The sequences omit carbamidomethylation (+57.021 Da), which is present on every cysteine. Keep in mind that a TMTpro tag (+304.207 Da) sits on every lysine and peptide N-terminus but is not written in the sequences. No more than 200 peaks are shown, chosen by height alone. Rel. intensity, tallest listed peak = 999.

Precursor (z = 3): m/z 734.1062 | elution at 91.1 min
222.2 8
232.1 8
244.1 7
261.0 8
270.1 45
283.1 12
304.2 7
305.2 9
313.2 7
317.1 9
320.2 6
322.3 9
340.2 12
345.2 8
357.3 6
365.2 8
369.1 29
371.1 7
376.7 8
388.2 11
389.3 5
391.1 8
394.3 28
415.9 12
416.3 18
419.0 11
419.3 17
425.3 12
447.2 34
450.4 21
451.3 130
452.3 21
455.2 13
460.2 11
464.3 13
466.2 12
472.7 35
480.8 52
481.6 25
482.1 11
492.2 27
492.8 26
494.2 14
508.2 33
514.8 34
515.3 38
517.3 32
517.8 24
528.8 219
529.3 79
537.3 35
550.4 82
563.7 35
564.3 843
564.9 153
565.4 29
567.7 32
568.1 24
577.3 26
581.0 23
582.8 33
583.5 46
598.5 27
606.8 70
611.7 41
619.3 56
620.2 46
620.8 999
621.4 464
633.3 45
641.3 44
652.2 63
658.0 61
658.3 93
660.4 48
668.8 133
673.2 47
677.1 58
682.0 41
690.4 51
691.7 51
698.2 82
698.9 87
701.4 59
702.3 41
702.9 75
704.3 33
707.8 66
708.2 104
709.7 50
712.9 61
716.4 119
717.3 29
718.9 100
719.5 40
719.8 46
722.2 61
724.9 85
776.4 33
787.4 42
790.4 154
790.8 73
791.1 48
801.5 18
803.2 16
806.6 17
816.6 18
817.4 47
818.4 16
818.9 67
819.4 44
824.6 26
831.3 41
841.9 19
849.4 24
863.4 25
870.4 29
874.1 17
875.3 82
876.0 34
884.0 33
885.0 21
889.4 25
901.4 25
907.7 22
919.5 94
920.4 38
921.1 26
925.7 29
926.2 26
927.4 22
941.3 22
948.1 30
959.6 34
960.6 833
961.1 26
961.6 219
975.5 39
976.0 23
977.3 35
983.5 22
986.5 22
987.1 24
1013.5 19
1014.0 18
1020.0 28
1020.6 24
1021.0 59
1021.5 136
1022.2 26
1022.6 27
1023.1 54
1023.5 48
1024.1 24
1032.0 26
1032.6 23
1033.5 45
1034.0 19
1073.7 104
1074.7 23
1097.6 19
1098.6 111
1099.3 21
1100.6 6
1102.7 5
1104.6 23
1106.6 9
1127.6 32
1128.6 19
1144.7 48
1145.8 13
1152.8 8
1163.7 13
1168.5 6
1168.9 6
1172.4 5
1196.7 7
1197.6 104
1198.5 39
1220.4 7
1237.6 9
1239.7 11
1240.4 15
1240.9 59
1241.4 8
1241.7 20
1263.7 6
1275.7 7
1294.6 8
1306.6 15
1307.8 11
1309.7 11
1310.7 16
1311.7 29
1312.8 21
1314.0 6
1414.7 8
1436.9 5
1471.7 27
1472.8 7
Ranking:
* EVWSLHALPEIGLK (confidence 99%)
Mods: only the fixed ones
Error: +2.5 ppm
Protein: Beta-glucosidase (KY5_2472c, A0A291Q6S7)
Residues: 40-53
Organism: Streptomyces formicae
Observed mass: 2199.297 Da
Order not fixed by the main ion series: V2-W3, P9-I11
Peak identities: y1 (451.3), y1 isotope (452.3), b2-H2O (515.3), y2 or b7^2 (564.3), b8^2 (620.8), y3 (621.4), y9^2 (641.3), y10^2 (698.2), y4-H2O (716.4), y4-H2O isotope (717.3), b3 (719.5), b10-H2O^2 (724.9), b11^2 (790.4), b12^2 (818.9), y13^2 (884.0), b5 (919.5), b5 isotope (920.4), y6 (960.6), y7 (1073.7), y7 isotope (1074.7), b7 (1127.6), b7 isotope (1128.6), y8 (1144.7), y8 isotope (1145.8)

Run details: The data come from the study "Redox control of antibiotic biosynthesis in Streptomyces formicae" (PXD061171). Organism of origin: Streptomyces formicae. Sample details: material: whole-cell biomass; medium: SFM agar; time: 5 days growth. Protease used: trypsin. Spectra were acquired by CID fragmentation; the instrument was Orbitrap Eclipse. Fragment m/z values are accurate only to about 0.5.